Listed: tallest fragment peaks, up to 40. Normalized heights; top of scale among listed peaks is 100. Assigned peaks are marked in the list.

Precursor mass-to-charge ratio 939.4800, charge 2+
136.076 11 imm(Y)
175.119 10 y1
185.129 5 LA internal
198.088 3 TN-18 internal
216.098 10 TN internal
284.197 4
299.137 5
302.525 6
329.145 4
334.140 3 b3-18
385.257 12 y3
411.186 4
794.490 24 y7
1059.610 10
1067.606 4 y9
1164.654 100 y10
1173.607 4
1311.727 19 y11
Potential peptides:
1) YSTNTFPSWPLAQPLR (90%)
Modifications: none
Formula: C88H128N22O24
Calculated monoisotopic mass: 1876.9472 Da
Error: -0.9 ppm
Bond coverage: 6 of 15
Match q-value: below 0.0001
Precursor neutral mass: 1876.945 Da
Order not shown by the fragments: Y1-T5, S8-W9, P10-Q13, P14-L15

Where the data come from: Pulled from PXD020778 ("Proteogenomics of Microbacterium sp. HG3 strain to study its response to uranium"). The sample comes from Microbacterium sp. The sample: strain: HG3. Proteins were cut into peptides with trypsin. Spectra were acquired on Q Exactive HF.